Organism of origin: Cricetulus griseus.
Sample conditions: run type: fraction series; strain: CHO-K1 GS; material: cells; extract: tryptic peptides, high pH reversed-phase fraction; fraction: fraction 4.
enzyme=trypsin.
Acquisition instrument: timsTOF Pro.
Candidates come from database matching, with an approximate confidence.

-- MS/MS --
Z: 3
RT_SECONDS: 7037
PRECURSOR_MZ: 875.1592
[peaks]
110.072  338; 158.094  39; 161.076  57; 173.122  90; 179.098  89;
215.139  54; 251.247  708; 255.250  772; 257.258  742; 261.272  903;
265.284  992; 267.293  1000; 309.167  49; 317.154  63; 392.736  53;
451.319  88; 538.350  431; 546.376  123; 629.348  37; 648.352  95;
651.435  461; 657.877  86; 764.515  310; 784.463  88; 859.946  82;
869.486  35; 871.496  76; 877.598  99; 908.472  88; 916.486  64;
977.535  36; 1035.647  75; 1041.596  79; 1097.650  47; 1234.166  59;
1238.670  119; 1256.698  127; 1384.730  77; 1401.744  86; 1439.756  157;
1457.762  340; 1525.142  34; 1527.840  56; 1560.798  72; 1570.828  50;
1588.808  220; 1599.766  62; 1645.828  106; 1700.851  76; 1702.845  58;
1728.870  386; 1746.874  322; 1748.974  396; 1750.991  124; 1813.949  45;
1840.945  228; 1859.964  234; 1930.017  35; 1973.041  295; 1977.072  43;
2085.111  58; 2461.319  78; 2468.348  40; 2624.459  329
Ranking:
1. (tmtpro)-QLTHSLGGGTGSGMGTLLISK(tmtpro), very high
Error: -3.9 ppm
Share of listed intensity explained: 36%
Backbone bonds with an ion: 13 of 20
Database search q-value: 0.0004
Peptide ends: one end was not made by the enzyme
Order taken from the database: Q1-T3, L6-G7, G8-T10, G11-G13
Peak annotations:
110.07 → imm H
392.74 → b4^2+
451.32 → y1
538.35 → y2
648.35 → b11-H2O^2+
651.44 → y3
764.52 → y4
784.46 → b4
869.49 → p-NH3^3+
871.50 → b5
877.60 → y5
1041.60 → b7
1238.67 → b10-H2O
1256.70 → b10
1439.76 → b13-H2O
1457.76 → b13
1588.81 → b14
1645.83 → b15
1728.87 → b16-H2O
1746.87 → b16
1859.96 → b17
1973.04 → b18
1977.07 → y18